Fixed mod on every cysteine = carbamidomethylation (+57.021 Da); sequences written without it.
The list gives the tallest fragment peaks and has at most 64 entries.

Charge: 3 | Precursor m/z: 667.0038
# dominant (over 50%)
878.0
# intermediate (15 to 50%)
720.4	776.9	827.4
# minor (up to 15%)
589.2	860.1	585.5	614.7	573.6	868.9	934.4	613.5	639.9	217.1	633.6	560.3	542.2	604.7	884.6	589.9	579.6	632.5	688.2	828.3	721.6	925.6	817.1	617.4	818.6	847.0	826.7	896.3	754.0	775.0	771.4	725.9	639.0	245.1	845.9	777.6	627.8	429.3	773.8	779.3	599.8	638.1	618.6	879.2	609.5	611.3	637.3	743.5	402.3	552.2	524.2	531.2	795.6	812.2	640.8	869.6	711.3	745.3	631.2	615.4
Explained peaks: {"a2": 217.1, "b2": 245.1, "y3": 402.3, "y4": 531.2, "b5": 560.3, "y9(2+)": 589.2, "y11(2+)": 720.4, "y12(2+)": 776.9, "y13(2+)": 827.4, "y14(2+)": 878.0}
Candidates:
- MITTLFDTM[+15.9949]RIEELNR	0.99
PTMs: oxidation on M9; Calculated mass: 1997.9914 Da; Precursor mass error: -0.9 ppm; Bonds covered: 7 of 15; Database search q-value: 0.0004; Residues the ladder does not order: M1-I2, F6-D7, T8-E12, L14-R16

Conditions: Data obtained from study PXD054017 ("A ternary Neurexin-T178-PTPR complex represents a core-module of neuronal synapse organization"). The study's record names Mus musculus and Rattus norvegicus. Sample details: material: brain membrane fraction; treatment: affinity purification with anti-NRX1A; method: Orbitrap Elite, CID top10. Protease for the digest: trypsin. Fragmentation used: CID. Fragment tolerance: 0.5 m/z.